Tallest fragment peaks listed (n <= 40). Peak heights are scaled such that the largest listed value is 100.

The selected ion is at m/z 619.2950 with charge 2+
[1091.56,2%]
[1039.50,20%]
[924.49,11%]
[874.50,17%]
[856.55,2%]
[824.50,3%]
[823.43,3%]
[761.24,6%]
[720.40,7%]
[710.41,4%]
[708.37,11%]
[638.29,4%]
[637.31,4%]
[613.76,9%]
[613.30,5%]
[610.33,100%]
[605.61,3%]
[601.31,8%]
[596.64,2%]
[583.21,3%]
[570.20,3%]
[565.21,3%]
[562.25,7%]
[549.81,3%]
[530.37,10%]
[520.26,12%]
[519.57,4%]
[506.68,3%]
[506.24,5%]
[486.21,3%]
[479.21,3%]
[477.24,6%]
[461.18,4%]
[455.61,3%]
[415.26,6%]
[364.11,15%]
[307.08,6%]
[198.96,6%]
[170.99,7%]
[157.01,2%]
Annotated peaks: 307.08: y2, 364.11: y3, 415.26: b4, 477.24: y4, 520.26: y9(2+), 530.37: b5, 583.21: b6-H2O, 601.31: b6, 610.33: precursor-H2O(2+), 637.31: y5, 708.37: y6, 761.24: b7, 823.43: y7, 856.55: b8-H2O, 874.50: b8, 924.49: y8, 1039.50: y9, 1091.56: b10
Call: VVDTDAC[+57.0215]IGC[+57.0215]K [99%]
Mods: carbamidomethylation on C7 and carbamidomethylation on C10; Molecular formula: C49H84N14O19S2; Calculated mass: 1236.5479 Da; Bonds covered: 9 of 10; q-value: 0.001; Protein: Indolepyruvate oxidoreductase subunit IorA (iorA-1_3, A0A5K7ZVF3); Precursor neutral mass: 1236.575 Da

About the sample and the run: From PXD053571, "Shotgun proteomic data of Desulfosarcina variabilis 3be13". Origin (species): Desulfosarcina variabilis str. Montpellier. Cell pellets lysed in urea/thiourea, reduced, alkylated, trypsin digested in solution; nanoLC 240-min gradient, captive spray, amaZon speed ETD ion trap, positive mode, top 20 MS/MS. Sample conditions: strain: 3be13; material: cell pellet. Peptides were produced with trypsin as the protease. The instrument was Bruker Daltonics amaZon series. Low-resolution MS/MS; allow 0.5 m/z on fragment masses.